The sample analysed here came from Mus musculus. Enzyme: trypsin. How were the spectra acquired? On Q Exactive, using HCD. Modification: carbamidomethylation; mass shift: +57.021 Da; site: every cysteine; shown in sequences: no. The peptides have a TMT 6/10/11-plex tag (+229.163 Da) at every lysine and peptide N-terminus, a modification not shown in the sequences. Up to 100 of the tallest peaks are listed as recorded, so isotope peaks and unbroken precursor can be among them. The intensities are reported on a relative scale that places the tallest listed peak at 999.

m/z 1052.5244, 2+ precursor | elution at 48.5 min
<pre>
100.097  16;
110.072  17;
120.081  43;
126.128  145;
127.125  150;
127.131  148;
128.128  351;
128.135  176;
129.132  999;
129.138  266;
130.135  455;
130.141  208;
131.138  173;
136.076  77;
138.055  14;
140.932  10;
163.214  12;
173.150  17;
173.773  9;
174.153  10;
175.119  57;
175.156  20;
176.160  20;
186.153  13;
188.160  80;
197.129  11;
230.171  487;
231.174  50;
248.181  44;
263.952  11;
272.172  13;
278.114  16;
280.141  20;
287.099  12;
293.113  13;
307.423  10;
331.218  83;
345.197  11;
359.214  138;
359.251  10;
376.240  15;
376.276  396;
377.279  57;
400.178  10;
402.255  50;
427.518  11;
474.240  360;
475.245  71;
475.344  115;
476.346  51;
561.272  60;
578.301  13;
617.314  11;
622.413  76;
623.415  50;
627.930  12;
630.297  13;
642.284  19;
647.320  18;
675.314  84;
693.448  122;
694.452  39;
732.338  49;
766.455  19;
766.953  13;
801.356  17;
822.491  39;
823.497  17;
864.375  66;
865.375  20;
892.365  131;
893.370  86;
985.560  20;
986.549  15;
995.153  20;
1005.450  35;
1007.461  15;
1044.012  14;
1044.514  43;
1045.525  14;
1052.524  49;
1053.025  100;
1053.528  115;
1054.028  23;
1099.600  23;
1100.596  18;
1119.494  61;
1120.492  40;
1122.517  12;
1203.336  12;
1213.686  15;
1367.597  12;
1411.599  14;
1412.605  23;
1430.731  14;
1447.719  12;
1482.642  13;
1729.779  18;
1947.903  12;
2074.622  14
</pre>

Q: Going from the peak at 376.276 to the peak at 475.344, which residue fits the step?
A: The difference is 99.068, which corresponds to valine (V), residue mass 99.068.

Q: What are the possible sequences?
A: EDSNGCINYEAFVK - confident

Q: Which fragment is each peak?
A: 376.276 is y1 +K, 475.344 is y2 +V, 622.413 is y3 +F, 693.448 is y4 +A, 822.491 is y5 +E, 985.560 is y6 +Y, 1099.600 is y7 +N, 359.214 is b1 +E, 474.240 is b2 +D, 561.272 is b3 +S, 675.314 is b4 +N, 732.338 is b5 +G, 892.365 is b6 +C, 1005.450 is b7 +I, 1119.494 is b8 +N, 1411.599 is b10 +YE, 1482.642 is b11 +A, 359.251 is y1-NH3, 331.218 is a1, 647.320 is a4, 864.375 is a6, 1044.012 is precursor-NH3²⁺, 1052.524 is precursor²⁺, 278.114 is internal NY, 293.113 is internal YE, 120.081 is immonium F, 136.076 is immonium Y, 230.171 is cleaved tag, 126.128 is tag reporter, 127.125 is tag reporter, 127.131 is tag reporter, 128.128 is tag reporter, 128.135 is tag reporter, 129.132 is tag reporter, 129.138 is tag reporter, 130.135 is tag reporter, 130.141 is tag reporter, 131.138 is tag reporter, 231.174 is cleaved tag iso1, 377.279 is y1 iso1, 475.245 is b2 iso1, 476.346 is y2 iso1, 623.415 is y3 iso1, 694.452 is y4 iso1, 823.497 is y5 iso1, 865.375 is a6 iso1, 893.370 is b6 iso1, 1053.025 is precursor²⁺ iso1, 1053.528 is precursor²⁺ iso2, 1054.028 is precursor²⁺ iso3, 1100.596 is y7 iso1, 1120.492 is b8 iso1, 1412.605 is b10 iso1